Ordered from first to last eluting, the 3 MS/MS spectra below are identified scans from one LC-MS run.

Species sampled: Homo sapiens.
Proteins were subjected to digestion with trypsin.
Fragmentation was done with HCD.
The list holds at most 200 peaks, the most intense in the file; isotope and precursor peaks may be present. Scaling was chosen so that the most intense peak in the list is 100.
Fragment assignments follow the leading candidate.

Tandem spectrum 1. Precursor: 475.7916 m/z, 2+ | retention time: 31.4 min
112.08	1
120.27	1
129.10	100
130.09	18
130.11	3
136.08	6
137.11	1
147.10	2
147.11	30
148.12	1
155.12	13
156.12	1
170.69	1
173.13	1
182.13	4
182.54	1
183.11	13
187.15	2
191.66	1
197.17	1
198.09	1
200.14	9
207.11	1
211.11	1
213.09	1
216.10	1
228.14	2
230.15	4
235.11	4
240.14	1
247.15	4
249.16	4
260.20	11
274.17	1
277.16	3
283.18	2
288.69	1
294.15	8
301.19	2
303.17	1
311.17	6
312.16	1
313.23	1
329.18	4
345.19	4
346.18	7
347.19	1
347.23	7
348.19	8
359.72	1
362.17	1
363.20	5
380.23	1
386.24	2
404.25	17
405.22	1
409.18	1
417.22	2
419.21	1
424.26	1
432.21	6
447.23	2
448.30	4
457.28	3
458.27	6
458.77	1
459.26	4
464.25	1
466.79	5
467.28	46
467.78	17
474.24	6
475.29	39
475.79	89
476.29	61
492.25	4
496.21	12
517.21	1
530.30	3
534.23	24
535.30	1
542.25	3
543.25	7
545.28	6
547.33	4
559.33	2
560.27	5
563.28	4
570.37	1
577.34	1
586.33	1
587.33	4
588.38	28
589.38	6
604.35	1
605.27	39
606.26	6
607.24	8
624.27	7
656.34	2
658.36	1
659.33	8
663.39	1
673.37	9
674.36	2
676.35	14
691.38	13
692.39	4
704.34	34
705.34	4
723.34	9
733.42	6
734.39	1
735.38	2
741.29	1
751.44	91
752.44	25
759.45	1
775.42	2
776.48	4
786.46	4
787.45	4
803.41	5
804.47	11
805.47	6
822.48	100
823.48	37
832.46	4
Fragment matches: 129.10 [y1-H2O]; 130.09 [y1-NH3]; 130.11 [y1-H2O isotope]; 136.08 [imm. Y]; 147.11 [y1]; 148.12 [y1 isotope]; 182.13 [b2-H2O]; 183.11 [b2-NH3]; 198.09 [AGS-H2O internal]; 200.14 [b2]; 207.11 [AY-CO internal]; 216.10 [AGS internal]; 235.11 [AY internal]; 249.16 [YL-CO internal]; 260.20 [y2]; 274.17 [b5^2+]; 277.16 [YL internal]; 329.18 [LAGS internal]; 345.19 [b3-H2O]; 346.18 [b3-NH3]; 347.23 [y3]; 348.19 [AYL internal]; 363.20 [b3]; 386.24 [y4-H2O]; 404.25 [y4]; 405.22 [YLAG internal]; 457.28 [y5-H2O]; 459.26 [b4-NH3]; 466.79 [precursor-H2O^2+]; 467.28 [precursor-NH3^2+]; 467.78 [precursor-NH3^2+ isotope]; 475.79 [precursor^2+]; 476.29 [precursor^2+ isotope]; 530.30 [b5-NH3]; 547.33 [b5]; 570.37 [y6-H2O]; 586.33 [b6-H2O]; 587.33 [b6-NH3]; 588.38 [y6]; 589.38 [y6 isotope]; 604.35 [b6]; 663.39 [a7]; 673.37 [b7-H2O]; 674.36 [b7-NH3]; 691.38 [b7]; 692.39 [b7 isotope]; 733.42 [y7-H2O]; 751.44 [y7]; 752.44 [y7 isotope]; 776.48 [a8]; 786.46 [b8-H2O]; 804.47 [b8]; 805.47 [b8 isotope]; 822.48 [y8]; 823.48 [y8 isotope]
Suggested sequence: KAYLAGSIK - very strong, 99%
Precursor mass error: +9.4 ppm; From protein: DENN domain-containing protein 10 (DENND10, Q8TCE6); Precursor neutral mass: 949.569 Da

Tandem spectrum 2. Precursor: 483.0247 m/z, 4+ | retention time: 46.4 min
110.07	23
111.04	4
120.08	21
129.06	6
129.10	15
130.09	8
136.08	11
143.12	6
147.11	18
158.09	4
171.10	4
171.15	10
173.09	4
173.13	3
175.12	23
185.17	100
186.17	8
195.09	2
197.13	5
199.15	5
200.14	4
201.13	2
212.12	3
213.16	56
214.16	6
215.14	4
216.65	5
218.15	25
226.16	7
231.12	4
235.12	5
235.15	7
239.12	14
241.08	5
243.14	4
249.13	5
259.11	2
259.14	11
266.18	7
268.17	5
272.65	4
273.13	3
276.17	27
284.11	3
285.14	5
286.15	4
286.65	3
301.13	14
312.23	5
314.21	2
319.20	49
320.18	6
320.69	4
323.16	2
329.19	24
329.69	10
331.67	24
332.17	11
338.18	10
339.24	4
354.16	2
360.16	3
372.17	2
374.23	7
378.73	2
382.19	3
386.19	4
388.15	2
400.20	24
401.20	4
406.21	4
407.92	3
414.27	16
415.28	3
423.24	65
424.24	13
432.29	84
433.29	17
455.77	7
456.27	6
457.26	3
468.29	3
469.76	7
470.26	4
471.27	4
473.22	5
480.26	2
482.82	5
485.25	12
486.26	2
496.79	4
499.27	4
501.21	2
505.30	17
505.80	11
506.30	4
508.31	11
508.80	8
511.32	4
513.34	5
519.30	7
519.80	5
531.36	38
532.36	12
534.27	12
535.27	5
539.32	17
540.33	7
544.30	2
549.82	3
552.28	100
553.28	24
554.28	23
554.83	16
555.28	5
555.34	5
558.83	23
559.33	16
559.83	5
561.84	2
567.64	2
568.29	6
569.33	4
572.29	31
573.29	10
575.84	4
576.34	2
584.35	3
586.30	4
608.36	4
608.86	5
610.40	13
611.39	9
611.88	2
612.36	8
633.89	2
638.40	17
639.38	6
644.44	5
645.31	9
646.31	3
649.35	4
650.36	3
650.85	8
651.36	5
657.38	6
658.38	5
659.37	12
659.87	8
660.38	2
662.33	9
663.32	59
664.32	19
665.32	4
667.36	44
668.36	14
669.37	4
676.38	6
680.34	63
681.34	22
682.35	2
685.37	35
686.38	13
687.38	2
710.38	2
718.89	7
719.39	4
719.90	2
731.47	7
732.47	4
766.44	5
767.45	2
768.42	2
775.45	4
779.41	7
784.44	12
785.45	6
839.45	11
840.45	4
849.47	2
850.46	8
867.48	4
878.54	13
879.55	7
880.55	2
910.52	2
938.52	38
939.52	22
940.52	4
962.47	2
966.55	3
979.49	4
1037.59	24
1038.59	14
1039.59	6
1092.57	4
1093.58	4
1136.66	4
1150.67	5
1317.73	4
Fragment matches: 110.07 [imm. H]; 120.08 [imm. F]; 136.08 [imm. Y]; 158.09 [y1-NH3]; 171.15 [VV-CO internal]; 175.12 [y1]; 185.17 [a2]; 186.17 [a2 isotope]; 199.15 [VV internal]; 212.12 [y3^2+]; 213.16 [b2]; 214.16 [b2 isotope]; 215.14 [IE-CO internal]; 226.16 [PK internal]; 231.12 [FT-H2O internal]; 235.12 [HP internal]; 243.14 [IE internal]; 249.13 [FT internal]; 259.14 [y2-NH3]; 273.13 [YH-CO internal]; 276.17 [y2]; 301.13 [YH internal]; 312.23 [b3]; 331.67 [y5-H2O^2+]; 332.17 [y5-H2O^2+ isotope]; 339.24 [PKI internal]; 400.20 [VYH internal]; 401.20 [VYH internal isotope]; 406.21 [y3-NH3]; 423.24 [y3]; 424.24 [y3 isotope]; 468.29 [PKIE internal]; 499.27 [VVYH internal]; 534.27 [y4-H2O]; 539.32 [PKIEA internal]; 540.33 [PKIEA internal isotope]; 552.28 [y4]; 553.28 [y4 isotope]; 575.84 [b10^2+]; 576.34 [b10^2+ isotope]; 612.36 [b5]; 638.40 [PKIEAV internal]; 650.85 [y11-NH3^2+]; 651.36 [y11-NH3^2+ isotope]; 659.37 [y11^2+]; 659.87 [y11^2+ isotope]; 660.38 [y11^2+ 2nd isotope]; 662.33 [y5-H2O]; 663.32 [y5-NH3]; 664.32 [y5-NH3 isotope]; 665.32 [y5-NH3 2nd isotope]; 680.34 [y5]; 681.34 [y5 isotope]; 682.35 [y5 2nd isotope]; 718.89 [y12-H2O^2+]; 719.39 [y12-H2O^2+ isotope]; 719.90 [y12-H2O^2+ 2nd isotope]; 779.41 [y6]; 850.46 [y7]; 962.47 [y8-NH3]; 979.49 [y8]; 1092.57 [y9]; 1150.67 [b10]; 1317.73 [y11]
Suggested sequence: IVVYHPKIEAVQEFTR - very strong, 99%
Precursor mass error: +9.2 ppm; Precursor neutral mass: 1928.070 Da

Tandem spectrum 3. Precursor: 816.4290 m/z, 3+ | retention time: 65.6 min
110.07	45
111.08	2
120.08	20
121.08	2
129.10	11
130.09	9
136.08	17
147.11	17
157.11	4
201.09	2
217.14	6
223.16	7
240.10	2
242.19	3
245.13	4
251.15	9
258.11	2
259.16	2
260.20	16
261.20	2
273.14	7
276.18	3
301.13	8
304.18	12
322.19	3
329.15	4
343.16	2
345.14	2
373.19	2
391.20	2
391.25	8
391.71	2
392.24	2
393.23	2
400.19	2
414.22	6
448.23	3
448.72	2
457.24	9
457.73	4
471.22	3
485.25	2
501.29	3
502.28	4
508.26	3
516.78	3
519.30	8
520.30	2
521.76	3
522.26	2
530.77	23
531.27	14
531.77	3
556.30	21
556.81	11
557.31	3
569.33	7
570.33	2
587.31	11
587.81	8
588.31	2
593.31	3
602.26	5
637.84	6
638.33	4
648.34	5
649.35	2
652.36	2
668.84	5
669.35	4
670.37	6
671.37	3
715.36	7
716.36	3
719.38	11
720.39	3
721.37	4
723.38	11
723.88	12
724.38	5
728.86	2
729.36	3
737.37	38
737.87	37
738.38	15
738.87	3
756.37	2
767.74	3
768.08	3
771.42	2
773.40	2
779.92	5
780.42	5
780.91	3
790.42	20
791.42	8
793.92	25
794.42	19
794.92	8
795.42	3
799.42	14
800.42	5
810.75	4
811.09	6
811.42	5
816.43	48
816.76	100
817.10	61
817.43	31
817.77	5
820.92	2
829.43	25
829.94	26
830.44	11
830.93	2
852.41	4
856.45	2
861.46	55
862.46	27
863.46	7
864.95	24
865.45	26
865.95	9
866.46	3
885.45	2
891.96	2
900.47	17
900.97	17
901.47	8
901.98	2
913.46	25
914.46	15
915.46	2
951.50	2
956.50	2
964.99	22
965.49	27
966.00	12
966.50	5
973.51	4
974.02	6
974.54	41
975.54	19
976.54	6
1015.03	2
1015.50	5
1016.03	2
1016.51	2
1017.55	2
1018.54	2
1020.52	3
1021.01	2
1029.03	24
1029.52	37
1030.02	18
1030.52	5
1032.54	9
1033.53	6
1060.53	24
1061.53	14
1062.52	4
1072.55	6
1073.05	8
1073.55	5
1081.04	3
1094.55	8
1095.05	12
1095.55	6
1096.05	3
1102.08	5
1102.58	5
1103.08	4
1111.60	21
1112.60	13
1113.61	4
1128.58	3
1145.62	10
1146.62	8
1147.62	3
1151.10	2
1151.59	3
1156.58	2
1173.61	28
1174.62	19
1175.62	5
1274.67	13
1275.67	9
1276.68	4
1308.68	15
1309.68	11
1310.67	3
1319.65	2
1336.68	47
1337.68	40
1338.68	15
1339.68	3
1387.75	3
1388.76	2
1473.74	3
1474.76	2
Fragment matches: 110.07 [imm. H]; 111.08 [imm. H isotope]; 120.08 [imm. F]; 121.08 [imm. F isotope]; 129.10 [y1-H2O]; 130.09 [y1-NH3]; 136.08 [imm. Y]; 147.11 [y1]; 201.09 [AE internal]; 217.14 [FP-CO internal]; 223.16 [HL-CO internal]; 240.10 [EQ-H2O internal]; 242.19 [y2-H2O]; 245.13 [FP internal]; 251.15 [HL internal]; 258.11 [EQ internal]; 260.20 [y2]; 261.20 [y2 isotope]; 273.14 [YH-CO internal]; 276.18 [a2]; 301.13 [YH internal]; 304.18 [b2]; 322.19 [HLA internal]; 329.15 [AEQ internal]; 343.16 [AAAE internal]; 345.14 [TEN internal]; 373.19 [QML internal]; 391.20 [b7-H2O^2+]; 391.71 [b7-H2O^2+ isotope]; 393.23 [HLAA internal]; 400.19 [AAEQ internal]; 414.22 [LYH internal]; 448.23 [b8-H2O^2+]; 448.72 [b8-H2O^2+ isotope]; 457.24 [b8^2+]; 457.73 [b8^2+ isotope]; 485.25 [YHLA internal]; 501.29 [y4-H2O]; 502.28 [y4-NH3]; 519.30 [y4]; 520.30 [y4 isotope]; 521.76 [b9-H2O^2+]; 522.26 [b9-H2O^2+ isotope]; 530.77 [b9^2+]; 531.27 [b9^2+ isotope]; 531.77 [b9^2+ 2nd isotope]; 556.30 [y10^2+]; 556.81 [y10^2+ isotope]; 557.31 [y10^2+ 2nd isotope]; 569.33 [b5]; 570.33 [b5 isotope]; 587.31 [b10^2+]; 587.81 [b10^2+ isotope]; 588.31 [b10^2+ 2nd isotope]; 637.84 [y11^2+]; 648.34 [y5]; 649.35 [y5 isotope]; 652.36 [b6-H2O]; 668.84 [b11^2+]; 669.35 [b11^2+ isotope]; 670.37 [b6]; 671.37 [b6 isotope]; 719.38 [y6]; 720.39 [y6 isotope]; 728.86 [b12-NH3^2+]; 729.36 [b12-NH3^2+ isotope]; 737.37 [b12^2+]; 737.87 [b12^2+ isotope]; 738.38 [b12^2+ 2nd isotope]; 738.87 [b12^2+ 3rd isotope]; 771.42 [a7]; 773.40 [y7-NH3]; 790.42 [y7]; 791.42 [y7 isotope]; 793.92 [b13^2+]; 794.42 [b13^2+ isotope]; 794.92 [b13^2+ 2nd isotope]; 795.42 [b13^2+ 3rd isotope]; 799.42 [b7]; 800.42 [b7 isotope]; 810.75 [precursor-NH3^3+]; 811.09 [precursor-NH3^3+ isotope]; 811.42 [precursor-NH3^3+ 2nd isotope]; 816.43 [precursor^3+]; 816.76 [precursor^3+ isotope]; 817.10 [precursor^3+ 2nd isotope]; 817.43 [precursor^3+ 3rd isotope]; 820.92 [b14-NH3^2+]; 829.43 [b14^2+]; 829.94 [b14^2+ isotope]; 830.44 [b14^2+ 2nd isotope]; 830.93 [b14^2+ 3rd isotope]; 856.45 [b15-NH3^2+]; 861.46 [y8]; 862.46 [y8 isotope]; 863.46 [y8 2nd isotope]; 864.95 [b15^2+]; 865.45 [b15^2+ isotope]; 865.95 [b15^2+ 2nd isotope]; 866.46 [b15^2+ 3rd isotope]; 891.96 [b16-NH3^2+]; 900.47 [b16^2+]; 900.97 [b16^2+ isotope]; 901.47 [b16^2+ 2nd isotope]; 901.98 [b16^2+ 3rd isotope]; 913.46 [b8]; 914.46 [b8 isotope]; 915.46 [b8 2nd isotope]; 964.99 [b17^2+]; 965.49 [b17^2+ isotope]; 966.00 [b17^2+ 2nd isotope]; 966.50 [b17^2+ 3rd isotope]; 974.54 [y9]; 975.54 [y9 isotope]; 976.54 [y9 2nd isotope]; 1015.03 [y18-H2O^2+]; 1020.52 [b18-NH3^2+]; 1021.01 [b18-NH3^2+ isotope]; 1029.03 [b18^2+]; 1029.52 [b18^2+ isotope]; 1030.02 [b18^2+ 2nd isotope]; 1030.52 [b18^2+ 3rd isotope]; 1032.54 [a9]; 1060.53 [b9]; 1061.53 [b9 isotope]; 1072.55 [y19^2+]; 1073.05 [y19^2+ isotope]; 1073.55 [y19^2+ 2nd isotope]; 1094.55 [b19^2+]; 1095.05 [b19^2+ isotope]; 1095.55 [b19^2+ 2nd isotope]; 1096.05 [b19^2+ 3rd isotope]; 1111.60 [y10]; 1112.60 [y10 isotope]; 1113.61 [y10 2nd isotope]; 1145.62 [a10]; 1146.62 [a10 isotope]; 1147.62 [a10 2nd isotope]; 1151.10 [b20^2+]; 1156.58 [b10-NH3]; 1173.61 [b10]; 1174.62 [b10 isotope]; 1175.62 [b10 2nd isotope]; 1274.67 [y11]; 1275.67 [y11 isotope]; 1276.68 [y11 2nd isotope]; 1308.68 [a11]; 1309.68 [a11 isotope]; 1319.65 [b11-NH3]; 1336.68 [b11]; 1337.68 [b11 isotope]; 1338.68 [b11 2nd isotope]; 1339.68 [b11 3rd isotope]; 1387.75 [y12]; 1388.76 [y12 isotope]; 1473.74 [b12]
Suggested sequence: RFPPATENFLYHLAAAEQMLK - very strong, 99%
Precursor mass error: +7.5 ppm; Precursor neutral mass: 2446.265 Da